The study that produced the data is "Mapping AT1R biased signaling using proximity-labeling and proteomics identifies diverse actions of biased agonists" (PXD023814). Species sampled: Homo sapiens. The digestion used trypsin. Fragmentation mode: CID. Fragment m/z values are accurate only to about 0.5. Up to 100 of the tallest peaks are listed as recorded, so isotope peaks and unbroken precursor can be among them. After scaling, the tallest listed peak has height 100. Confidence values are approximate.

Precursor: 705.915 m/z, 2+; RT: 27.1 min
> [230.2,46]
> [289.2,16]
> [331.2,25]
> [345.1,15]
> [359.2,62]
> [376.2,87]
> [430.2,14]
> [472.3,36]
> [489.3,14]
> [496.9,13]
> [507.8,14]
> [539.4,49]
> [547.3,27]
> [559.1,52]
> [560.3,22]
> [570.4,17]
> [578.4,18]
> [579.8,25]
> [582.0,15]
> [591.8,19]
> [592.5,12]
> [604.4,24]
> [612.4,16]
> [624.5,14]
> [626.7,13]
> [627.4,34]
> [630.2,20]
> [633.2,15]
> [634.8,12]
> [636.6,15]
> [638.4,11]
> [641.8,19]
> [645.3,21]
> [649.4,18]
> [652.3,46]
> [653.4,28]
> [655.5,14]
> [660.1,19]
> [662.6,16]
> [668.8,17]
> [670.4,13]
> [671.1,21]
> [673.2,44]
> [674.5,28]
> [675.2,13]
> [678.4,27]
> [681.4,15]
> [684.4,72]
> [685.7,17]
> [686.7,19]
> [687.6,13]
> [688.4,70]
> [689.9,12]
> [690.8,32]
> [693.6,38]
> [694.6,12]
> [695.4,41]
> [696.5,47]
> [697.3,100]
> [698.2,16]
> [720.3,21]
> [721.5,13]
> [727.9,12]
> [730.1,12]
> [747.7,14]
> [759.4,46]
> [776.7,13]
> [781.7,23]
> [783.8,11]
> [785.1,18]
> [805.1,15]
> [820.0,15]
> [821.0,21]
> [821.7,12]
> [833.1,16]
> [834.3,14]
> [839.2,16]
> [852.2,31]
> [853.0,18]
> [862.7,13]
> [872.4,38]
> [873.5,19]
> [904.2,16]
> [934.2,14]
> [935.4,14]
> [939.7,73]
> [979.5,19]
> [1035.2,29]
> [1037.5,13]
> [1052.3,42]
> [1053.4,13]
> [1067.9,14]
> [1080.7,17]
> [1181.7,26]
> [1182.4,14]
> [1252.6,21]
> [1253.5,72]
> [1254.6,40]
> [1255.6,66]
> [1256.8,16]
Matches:
- [TMT6plex]-EISAELYK[TMT6plex], very strong
Backbone bonds with an ion: 7 of 7
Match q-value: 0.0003
Taxon: Homo sapiens
Residues whose order the peaks leave open: none
Interpreted peaks:
376.2  y(1)
539.4  y(2)
652.3  y(3)
852.2  y(5)
939.7  y(6)
1052.3  y(7)
359.2  b(1)
472.3  b(2)
559.1  b(3)
630.2  b(4)
759.4  b(5)
872.4  b(6)
331.2  a(1)
696.5  p-18(2+)
560.3  b(3) iso1
853.0  y(5) iso1
873.5  b(6) iso1
1053.4  y(7) iso1